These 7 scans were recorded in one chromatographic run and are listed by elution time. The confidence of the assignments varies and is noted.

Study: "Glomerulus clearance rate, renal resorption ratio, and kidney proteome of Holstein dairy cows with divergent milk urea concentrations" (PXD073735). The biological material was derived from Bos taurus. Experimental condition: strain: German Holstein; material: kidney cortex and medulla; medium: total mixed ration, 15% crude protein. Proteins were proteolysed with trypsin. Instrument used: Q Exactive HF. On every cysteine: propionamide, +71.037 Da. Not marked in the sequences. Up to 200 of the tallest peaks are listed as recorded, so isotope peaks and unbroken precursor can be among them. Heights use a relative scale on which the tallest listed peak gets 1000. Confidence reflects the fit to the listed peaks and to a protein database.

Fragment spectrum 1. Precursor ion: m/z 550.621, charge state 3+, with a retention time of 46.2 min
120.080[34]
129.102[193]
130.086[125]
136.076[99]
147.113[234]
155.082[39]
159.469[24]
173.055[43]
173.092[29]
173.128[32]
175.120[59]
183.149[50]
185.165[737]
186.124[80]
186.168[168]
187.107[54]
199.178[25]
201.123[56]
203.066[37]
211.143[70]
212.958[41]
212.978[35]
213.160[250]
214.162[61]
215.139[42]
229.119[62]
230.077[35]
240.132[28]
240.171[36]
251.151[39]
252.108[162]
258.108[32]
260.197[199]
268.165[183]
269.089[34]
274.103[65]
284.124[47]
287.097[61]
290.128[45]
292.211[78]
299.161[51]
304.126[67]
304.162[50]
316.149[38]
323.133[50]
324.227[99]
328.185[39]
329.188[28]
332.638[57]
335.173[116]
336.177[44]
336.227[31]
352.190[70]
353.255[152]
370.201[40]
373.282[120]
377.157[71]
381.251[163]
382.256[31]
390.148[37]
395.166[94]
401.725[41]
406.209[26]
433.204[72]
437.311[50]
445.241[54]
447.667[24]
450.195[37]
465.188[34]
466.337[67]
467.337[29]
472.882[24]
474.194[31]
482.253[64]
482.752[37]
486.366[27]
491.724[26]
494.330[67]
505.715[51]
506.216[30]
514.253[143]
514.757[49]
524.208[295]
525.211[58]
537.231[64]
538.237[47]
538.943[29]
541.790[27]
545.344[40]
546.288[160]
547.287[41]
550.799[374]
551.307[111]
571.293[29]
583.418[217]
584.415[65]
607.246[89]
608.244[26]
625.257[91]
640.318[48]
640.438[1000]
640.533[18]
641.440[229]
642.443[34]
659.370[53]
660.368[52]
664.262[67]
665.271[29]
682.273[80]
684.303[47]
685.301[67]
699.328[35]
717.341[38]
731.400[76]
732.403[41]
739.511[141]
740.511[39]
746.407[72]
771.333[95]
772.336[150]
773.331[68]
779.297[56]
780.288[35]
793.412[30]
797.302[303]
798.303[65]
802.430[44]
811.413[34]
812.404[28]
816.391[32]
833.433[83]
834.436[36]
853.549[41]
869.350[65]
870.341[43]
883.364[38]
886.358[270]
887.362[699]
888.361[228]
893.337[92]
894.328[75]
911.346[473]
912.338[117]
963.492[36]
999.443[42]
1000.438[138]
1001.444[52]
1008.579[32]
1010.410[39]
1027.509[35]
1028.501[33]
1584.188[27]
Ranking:
- HNE[+14.0157]ETGDNVGPLIIK 90%
Elemental formula: C71H116N20O25
Matched intensity: 44%
Bond coverage: 13 of 14
Protein: CDGSH iron-sulfur domain-containing protein 1 (CISD1, Q3ZBU2)
Identified fragments: 147.113: y1, 260.197: y2, 373.282: y3, 486.366: y4, 583.418: y5, 292.211: y5²⁺, 640.438: y6, 739.511: y7, 853.549: y8, 252.108: b2, 395.166: b3, 524.208: b4, 625.257: b5, 682.273: b6, 797.302: b7, 911.346: b8, 1010.410: b9, 505.715: b9²⁺, 129.102: y1-H2O, 130.086: y1-NH3, 1008.579: y10-NH3, 377.157: b3-H2O, 607.246: b5-H2O, 304.126: b5-H2O²⁺, 664.262: b6-H2O, 332.638: b6-H2O²⁺, 779.297: b7-H2O, 780.288: b7-NH3, 390.148: b7-H2O²⁺, 893.337: b8-H2O, 894.328: b8-NH3, 447.667: b8-NH3²⁺, 155.082: internal GP, 173.055: internal GD, 183.149: internal PL-CO, 211.143: internal PL, 230.077: internal DN, 258.108: internal NE[+14.0157], 268.165: internal GPL, 274.103: internal TGD, 287.097: internal GDN, 324.227: internal PLI, 381.251: internal GPLI, 437.311: internal PLII, 382.256: internal GPLI M+1, 506.216: b9²⁺ M+1, 525.211: b4 M+1, 608.244: b5-H2O M+1, 641.440: y6 M+1, 642.443: y6 M+2, 665.271: b6-H2O M+1, 740.511: y7 M+1, 798.303: b7 M+1

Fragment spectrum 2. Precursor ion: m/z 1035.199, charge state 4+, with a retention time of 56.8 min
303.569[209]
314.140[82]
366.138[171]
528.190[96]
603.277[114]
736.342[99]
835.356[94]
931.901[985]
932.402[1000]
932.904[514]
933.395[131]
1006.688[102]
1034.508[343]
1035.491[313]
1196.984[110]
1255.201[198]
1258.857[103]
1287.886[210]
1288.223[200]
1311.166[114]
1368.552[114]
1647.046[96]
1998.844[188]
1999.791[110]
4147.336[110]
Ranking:
- FQVNVINESHESSAAMNDNADPPHYEETSFGDEGQNR picked at isotope +2 40%
- FQVNVINESHESSAAMN[+0.9840]DNADPPHYEETSFGDEGQNR picked at isotope +1 10%
- FQVNVINESHESSAAMNDN[+0.9840]ADPPHYEETSFGDEGQNR picked at isotope +1 5%
- none of these 45%
Deamidation and a 13C precursor both add about 1 Da.
Identified fragments (top candidate): 603.277: y5, 1368.552: y12, 931.901: y16²⁺, 736.342: b13²⁺, 932.402: y16²⁺ M+1, 932.904: y16²⁺ M+2

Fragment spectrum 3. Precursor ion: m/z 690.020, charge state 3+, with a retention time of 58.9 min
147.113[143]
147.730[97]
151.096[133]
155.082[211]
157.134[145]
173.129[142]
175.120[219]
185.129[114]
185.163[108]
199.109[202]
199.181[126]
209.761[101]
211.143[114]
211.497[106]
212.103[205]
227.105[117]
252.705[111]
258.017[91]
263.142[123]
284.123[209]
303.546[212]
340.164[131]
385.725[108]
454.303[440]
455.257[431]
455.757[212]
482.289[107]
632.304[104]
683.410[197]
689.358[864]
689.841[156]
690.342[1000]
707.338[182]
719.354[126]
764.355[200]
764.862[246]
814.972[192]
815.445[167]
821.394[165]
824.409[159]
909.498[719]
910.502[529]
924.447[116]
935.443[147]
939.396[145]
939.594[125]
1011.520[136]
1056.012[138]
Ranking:
- GPEFSLSPNQTPEGATPPIK picked at isotope +1 90%
Elemental formula: C92H143N23O31
Matched intensity: 31%
Bond coverage: 6 of 19
Protein: Nesprin-2 (SYNE2, F1MF78)
Identified fragments: 147.113: y1, 454.303: y4, 683.410: y7, 909.498: y9, 455.257: y9²⁺, 155.082: b2, 284.123: b3, 340.164: internal PNQ, 455.757: y9²⁺ M+1, 910.502: y9 M+1

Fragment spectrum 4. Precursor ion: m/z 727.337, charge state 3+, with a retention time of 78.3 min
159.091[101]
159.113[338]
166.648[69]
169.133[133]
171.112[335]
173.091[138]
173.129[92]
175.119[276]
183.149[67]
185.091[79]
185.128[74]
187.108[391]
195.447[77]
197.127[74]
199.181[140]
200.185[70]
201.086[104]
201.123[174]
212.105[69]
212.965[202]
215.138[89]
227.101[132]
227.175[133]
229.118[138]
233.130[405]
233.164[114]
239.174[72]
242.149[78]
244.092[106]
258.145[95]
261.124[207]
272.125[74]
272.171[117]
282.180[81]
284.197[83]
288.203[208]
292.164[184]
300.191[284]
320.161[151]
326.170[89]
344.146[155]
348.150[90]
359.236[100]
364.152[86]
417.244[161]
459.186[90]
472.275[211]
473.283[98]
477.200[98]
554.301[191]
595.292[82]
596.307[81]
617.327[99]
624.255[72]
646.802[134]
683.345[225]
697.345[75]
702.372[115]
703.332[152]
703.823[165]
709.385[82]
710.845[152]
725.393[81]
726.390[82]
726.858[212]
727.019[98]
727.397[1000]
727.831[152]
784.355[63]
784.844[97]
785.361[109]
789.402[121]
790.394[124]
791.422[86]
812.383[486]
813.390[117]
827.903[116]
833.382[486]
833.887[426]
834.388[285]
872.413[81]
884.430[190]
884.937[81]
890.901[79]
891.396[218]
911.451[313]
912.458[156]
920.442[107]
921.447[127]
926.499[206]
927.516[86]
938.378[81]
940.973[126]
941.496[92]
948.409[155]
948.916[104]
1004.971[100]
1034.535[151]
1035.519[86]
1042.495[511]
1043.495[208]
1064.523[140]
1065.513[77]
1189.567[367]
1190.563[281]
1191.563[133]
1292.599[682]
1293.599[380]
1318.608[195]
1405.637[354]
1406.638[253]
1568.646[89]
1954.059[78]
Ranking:
- GIIDDPYSEFMVEEHELR picked at isotope +1 99%
Elemental formula: C96H143N23O33S
Matched intensity: 38%
Bond coverage: 16 of 17
Protein: Gamma-tubulin complex component (TUBGCP2, A0ABI0NKK4)
Identified fragments: 175.119: y1, 288.203: y2, 417.244: y3, 554.301: y4, 683.345: y5, 812.383: y6, 911.451: y7, 1042.495: y8, 1189.567: y9, 595.292: y9²⁺, 1318.608: y10, 1405.637: y11, 703.332: y11²⁺, 784.844: y12²⁺, 833.382: y13²⁺, 890.901: y14²⁺, 948.409: y15²⁺, 171.112: b2, 284.197: b3, 344.146: internal IDD, 364.152: internal SEF, 477.200: internal PYSE, 813.390: y6 M+1, 833.887: y13²⁺ M+1, 834.388: y13²⁺ M+2, 891.396: y14²⁺ M+1, 912.458: y7 M+1, 948.916: y15²⁺ M+1, 1043.495: y8 M+1, 1190.563: y9 M+1, 1191.563: y9 M+2, 1406.638: y11 M+1

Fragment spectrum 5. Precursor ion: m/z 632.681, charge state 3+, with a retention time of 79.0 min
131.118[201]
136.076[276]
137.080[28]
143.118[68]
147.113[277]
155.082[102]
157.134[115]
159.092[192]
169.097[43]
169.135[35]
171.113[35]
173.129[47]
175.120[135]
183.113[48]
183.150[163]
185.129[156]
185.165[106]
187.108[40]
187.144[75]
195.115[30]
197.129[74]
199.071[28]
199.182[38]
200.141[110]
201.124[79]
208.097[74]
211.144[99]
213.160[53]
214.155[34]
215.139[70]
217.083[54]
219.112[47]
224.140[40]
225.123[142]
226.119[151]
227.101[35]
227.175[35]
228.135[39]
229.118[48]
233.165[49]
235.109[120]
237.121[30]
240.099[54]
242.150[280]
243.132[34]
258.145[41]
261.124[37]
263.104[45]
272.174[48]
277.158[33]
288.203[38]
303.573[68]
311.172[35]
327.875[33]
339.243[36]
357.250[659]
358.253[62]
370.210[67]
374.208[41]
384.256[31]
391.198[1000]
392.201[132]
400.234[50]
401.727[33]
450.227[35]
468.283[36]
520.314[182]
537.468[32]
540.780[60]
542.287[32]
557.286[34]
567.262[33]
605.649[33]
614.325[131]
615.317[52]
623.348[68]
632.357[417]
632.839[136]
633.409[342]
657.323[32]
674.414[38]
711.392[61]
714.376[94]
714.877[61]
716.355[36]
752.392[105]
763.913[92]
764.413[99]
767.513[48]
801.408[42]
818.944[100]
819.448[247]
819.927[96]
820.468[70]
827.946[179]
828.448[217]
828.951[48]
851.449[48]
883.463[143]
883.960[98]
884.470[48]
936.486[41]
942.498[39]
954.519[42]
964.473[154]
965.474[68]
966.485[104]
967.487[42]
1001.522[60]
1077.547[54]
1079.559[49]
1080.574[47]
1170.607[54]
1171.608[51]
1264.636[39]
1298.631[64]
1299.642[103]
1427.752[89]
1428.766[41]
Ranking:
- LQQVGTVSELWIYPIK and a sodium ion in place of a proton (+21.982 Da), position not fixed by the fragments 90%
Identified fragments: 147.113: y1, 357.250: y3, 520.314: y4, 542.287: y8²⁺, 1170.607: y9, 1427.752: y12, 714.376: y12²⁺, 763.913: y13²⁺, 827.946: y14²⁺, 242.150: b2, 370.210: b3, 964.473: b9, 1077.547: b10, 401.727: y6-NH3²⁺, 818.944: y14-H2O²⁺, 883.463: y15-NH3²⁺, 224.140: b2-H2O, 225.123: b2-NH3, 214.155: a2, 258.145: internal VGT, 374.208: internal IYP, 136.076: imm Y, 159.092: imm W, 137.080: imm Y M+1, 358.253: y3 M+1, 714.877: y12²⁺ M+1, 764.413: y13²⁺ M+1, 828.448: y14²⁺ M+1, 828.951: y14²⁺ M+2, 883.960: y15-NH3²⁺ M+1, 965.474: b9 M+1, 1171.608: y9 M+1, 1428.766: y12 M+1

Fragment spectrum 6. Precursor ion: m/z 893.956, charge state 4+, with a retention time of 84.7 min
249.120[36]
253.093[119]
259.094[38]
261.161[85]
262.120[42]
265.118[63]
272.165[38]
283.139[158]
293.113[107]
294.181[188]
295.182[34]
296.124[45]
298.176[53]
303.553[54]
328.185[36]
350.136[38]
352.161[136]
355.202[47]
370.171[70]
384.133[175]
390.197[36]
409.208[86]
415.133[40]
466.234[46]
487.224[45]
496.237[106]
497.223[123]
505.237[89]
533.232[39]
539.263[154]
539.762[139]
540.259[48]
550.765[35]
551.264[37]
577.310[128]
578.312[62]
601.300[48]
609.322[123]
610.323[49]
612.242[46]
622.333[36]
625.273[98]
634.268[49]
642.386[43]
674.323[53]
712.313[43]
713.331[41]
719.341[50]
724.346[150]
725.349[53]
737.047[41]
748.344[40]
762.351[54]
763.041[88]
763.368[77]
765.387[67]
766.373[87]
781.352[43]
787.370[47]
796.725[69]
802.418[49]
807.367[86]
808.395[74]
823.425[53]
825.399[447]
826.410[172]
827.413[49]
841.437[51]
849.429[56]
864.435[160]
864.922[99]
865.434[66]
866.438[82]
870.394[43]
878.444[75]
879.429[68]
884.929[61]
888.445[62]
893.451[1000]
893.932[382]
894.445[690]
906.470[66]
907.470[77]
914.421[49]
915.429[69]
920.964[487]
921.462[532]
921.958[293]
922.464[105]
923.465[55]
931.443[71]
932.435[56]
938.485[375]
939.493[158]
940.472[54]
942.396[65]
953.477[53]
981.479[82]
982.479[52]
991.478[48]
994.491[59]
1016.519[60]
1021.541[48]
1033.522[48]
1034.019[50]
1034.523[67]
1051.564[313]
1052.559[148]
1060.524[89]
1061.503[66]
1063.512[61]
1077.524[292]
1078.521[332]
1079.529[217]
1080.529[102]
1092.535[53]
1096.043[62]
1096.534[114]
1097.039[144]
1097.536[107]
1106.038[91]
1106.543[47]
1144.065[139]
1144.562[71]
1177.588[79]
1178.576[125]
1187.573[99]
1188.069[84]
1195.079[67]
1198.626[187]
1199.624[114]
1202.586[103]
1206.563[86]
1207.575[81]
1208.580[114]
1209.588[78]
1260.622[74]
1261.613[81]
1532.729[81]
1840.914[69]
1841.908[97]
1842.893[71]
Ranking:
- DHMIQSLQSMGFRPVIPQGSYFLITDISDFK picked at isotope +2 90%
- DHMIQSLQSMGFRPVIPQ[+0.9840]GSYFLITDISDFK picked at isotope +1 10%
Deamidation and a 13C precursor both add about 1 Da.
Elemental formula: C162H248N40O47S2
Matched intensity: 48%
Bond coverage: 18 of 30
Identified fragments (top candidate): 294.181: y2, 409.208: y3, 496.237: y4, 609.322: y5, 724.346: y6, 938.485: y8, 1051.564: y9, 1198.626: y10, 253.093: b2, 384.133: b3, 497.223: b4, 625.273: b5, 712.313: b6, 825.399: b7, 766.373: b13²⁺, 864.435: b15²⁺, 1840.914: b16, 920.964: b16²⁺, 1033.522: b18²⁺, 1260.622: b22²⁺, 878.444: b23³⁺, 808.395: y14-H2O²⁺, 807.367: b7-H2O, 1096.534: b20-H2O²⁺, 1178.576: b21-NH3²⁺, 893.451: precursor⁴⁺, 261.161: internal FL, 283.139: internal PQG, 350.136: internal SDF, 370.171: internal PQGS, 533.232: internal PQGSY, 295.182: y2 M+1, 610.323: y5 M+1, 725.349: y6 M+1, 921.462: b16²⁺ M+1, 921.958: b16²⁺ M+2, 922.464: b16²⁺ M+3, 939.493: y8 M+1, 1034.019: b18²⁺ M+1, 1034.523: b18²⁺ M+2, 1052.559: y9 M+1, 1097.039: b20-H2O²⁺ M+1, 1097.536: b20-H2O²⁺ M+2, 1199.624: y10 M+1, 1841.908: b16 M+1

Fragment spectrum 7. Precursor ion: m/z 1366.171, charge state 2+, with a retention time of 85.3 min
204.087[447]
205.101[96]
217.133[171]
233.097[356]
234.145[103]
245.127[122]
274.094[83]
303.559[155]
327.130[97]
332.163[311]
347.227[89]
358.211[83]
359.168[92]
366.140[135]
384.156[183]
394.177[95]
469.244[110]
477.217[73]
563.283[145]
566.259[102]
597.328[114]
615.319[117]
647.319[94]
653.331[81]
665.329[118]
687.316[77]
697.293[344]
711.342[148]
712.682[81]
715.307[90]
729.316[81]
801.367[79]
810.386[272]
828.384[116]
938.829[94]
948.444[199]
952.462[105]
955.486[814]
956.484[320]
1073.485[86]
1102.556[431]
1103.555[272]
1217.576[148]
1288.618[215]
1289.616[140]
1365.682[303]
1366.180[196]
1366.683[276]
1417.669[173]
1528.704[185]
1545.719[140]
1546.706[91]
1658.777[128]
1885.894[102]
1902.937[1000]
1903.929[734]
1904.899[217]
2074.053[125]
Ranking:
- TMVYYGLPFIQEADFPFNSYLSK picked at isotope +1 99%
Elemental formula: C131H184N26O36S
Matched intensity: 68%
Bond coverage: 14 of 22
Protein: Amino acid transporter heavy chain SLC3A1 (SLC3A1, Q3SZF7)
Identified fragments: 234.145: y2, 347.227: y3, 597.328: y5, 955.486: y8, 1102.556: y9, 1217.576: y10, 1288.618: y11, 1417.669: y12, 1545.719: y13, 1658.777: y14, 1902.937: y16, 233.097: b2, 332.163: b3, 715.307: b6, 828.384: b7, 1528.704: y13-NH3, 1885.894: y16-NH3, 477.217: b4-H2O, 697.293: b6-H2O, 810.386: b7-H2O, 205.101: a2, 687.316: a6, 217.133: internal PF-CO, 245.127: internal PF, 327.130: internal YY, 358.211: internal LPF, 359.168: internal PFN, 384.156: internal YYG, 394.177: internal MVY, 956.484: y8 M+1, 1103.555: y9 M+1, 1289.616: y11 M+1, 1903.929: y16 M+1